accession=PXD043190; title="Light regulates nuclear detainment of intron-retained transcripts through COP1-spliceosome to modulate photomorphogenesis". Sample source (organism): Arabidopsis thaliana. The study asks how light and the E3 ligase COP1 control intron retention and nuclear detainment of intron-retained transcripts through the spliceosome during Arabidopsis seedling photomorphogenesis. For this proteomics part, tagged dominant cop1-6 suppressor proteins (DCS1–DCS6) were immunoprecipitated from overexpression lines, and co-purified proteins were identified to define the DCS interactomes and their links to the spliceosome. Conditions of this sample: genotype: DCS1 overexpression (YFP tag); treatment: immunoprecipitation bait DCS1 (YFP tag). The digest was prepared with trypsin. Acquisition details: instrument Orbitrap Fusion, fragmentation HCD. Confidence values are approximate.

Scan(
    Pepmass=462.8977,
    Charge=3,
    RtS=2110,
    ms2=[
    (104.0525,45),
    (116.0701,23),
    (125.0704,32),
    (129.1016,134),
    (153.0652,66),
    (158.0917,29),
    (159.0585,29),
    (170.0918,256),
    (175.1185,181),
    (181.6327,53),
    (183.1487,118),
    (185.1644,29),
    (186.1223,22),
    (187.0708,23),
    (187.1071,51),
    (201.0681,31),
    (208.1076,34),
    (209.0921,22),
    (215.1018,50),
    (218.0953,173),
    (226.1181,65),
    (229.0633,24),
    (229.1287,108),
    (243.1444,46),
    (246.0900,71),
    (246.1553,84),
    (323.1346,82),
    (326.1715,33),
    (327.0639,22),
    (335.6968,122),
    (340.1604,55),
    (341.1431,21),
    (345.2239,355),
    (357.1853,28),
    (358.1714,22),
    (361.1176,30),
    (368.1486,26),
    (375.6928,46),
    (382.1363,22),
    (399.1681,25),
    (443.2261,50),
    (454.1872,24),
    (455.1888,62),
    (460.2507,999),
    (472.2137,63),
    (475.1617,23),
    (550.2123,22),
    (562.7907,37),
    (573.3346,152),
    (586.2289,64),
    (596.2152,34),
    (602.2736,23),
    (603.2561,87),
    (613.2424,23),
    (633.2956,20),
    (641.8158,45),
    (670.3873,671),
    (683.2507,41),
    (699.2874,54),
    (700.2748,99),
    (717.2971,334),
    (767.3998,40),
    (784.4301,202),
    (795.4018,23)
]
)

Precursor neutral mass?
By the relation M = (m/z − 1.00728) × 3, M is 1385.671 Da.

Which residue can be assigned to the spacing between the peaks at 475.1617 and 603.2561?
The difference is 128.0944, which corresponds to lysine (K), residue mass 128.0950.

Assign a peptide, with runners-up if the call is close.
NMDNKNPIDVAR, probability 0.99

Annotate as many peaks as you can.
immonium M at 104.0525, y1-NH3 at 158.0917, y1 at 175.1185, int. DV-CO at 187.1071, int. DV at 215.1018, a2 at 218.0953, b2-NH3 at 229.0633, y2-NH3 at 229.1287, int. NK at 243.1444, b2 at 246.0900, y2 at 246.1553, int. PID at 326.1715, y6^2 at 335.6968, y3 at 345.2239, int. NKN at 357.1853, int. DNK at 358.1714, b3 at 361.1176, b7-NH3^2 at 399.1681, y4-NH3 at 443.2261, y4 at 460.2507, int. DNKN at 472.2137, b4 at 475.1617, y10-NH3^2 at 562.7907, y5 at 573.3346, b5-NH3 at 586.2289, b5 at 603.2561, y6 at 670.3873, b6-H2O at 699.2874, b6-NH3 at 700.2748, b6 at 717.2971, y7-NH3 at 767.3998, y7 at 784.4301